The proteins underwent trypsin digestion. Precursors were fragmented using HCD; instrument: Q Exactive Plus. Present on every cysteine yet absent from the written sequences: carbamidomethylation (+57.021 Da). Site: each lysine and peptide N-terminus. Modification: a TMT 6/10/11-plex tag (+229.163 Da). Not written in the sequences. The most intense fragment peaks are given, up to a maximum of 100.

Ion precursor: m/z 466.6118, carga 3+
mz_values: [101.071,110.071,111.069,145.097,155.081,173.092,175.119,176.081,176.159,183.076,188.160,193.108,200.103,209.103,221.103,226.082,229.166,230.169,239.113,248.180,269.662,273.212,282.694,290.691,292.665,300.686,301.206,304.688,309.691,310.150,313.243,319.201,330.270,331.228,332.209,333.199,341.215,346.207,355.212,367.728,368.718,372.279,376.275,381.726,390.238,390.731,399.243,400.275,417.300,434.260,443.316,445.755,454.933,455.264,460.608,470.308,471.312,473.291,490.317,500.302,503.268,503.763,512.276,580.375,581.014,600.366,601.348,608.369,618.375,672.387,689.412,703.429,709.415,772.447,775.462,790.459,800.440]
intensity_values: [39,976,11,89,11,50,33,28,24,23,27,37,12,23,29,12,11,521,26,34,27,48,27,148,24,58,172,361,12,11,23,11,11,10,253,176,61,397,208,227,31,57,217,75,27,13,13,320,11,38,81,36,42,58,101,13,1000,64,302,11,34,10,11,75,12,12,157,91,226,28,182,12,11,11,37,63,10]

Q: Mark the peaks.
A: {"imm Q": 101.071, "imm H": 110.071, "TA-CO internal": 145.097, "TA-H2O internal": 155.081, "TA internal": 173.092, "AQ internal": 200.103, "AH internal": 209.103, "HT-H2O internal": 221.103, "whole tag": 230.169, "HT internal": 239.113, "a1": 273.212, "b1": 301.206, "b4(2+)": 304.688, "y3(2+)": 309.691, "AHT internal": 310.150, "b5-H2O(2+)": 346.207, "b5(2+)": 355.212, "a2": 372.279, "y1": 376.275, "b6-H2O(2+)": 381.726, "b6(2+)": 390.731, "b2": 400.275, "a3": 443.316, "b7-H2O(2+)": 445.755, "precursor-H2O(3+)": 460.608, "b3": 471.312, "y2-NH3": 473.291, "y2": 490.317, "b8-NH3(2+)": 503.268, "a4": 580.375, "y3-H2O": 600.366, "y3-NH3": 601.348, "b4": 608.369, "y3": 618.375, "y4-NH3": 672.387, "y4": 689.412, "b5": 709.415, "y5-H2O": 772.447, "y5": 790.459}

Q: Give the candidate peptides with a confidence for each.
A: AVAHTAQNK (prob. 99%)

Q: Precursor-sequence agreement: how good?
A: Calculated m/z: 466.6137; error: -4.1 ppm.

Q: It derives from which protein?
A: Kinesin-like protein KIFC1 (Kifc1, Q9QWT9), residues 526 to 534 (shared; other genes: 1).